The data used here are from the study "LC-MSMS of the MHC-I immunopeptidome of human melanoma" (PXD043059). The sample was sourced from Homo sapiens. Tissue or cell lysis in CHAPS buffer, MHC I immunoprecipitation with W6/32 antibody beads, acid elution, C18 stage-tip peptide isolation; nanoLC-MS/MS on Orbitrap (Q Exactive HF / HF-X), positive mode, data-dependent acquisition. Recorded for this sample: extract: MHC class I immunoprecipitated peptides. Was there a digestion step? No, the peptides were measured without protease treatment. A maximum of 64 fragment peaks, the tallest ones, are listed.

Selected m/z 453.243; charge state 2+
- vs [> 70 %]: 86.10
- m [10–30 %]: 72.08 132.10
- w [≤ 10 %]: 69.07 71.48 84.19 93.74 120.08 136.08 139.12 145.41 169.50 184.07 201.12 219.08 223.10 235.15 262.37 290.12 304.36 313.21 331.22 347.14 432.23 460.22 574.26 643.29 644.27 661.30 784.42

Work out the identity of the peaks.
Imm-L/I 86.10, y1 132.10, internal SI 201.12, b2 219.08, b3 290.12, b4 347.14, a5 432.23, b5 460.22, b6 574.26, b7-H2O 643.29, b7-NH3 644.27, b7 661.30

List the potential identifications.
M[Oxidation]AAGLNSIL
Probability: 99%
Runners-up: none close

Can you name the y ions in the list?
y1.

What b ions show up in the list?
b2, b3, b4, b5, b6 and b7.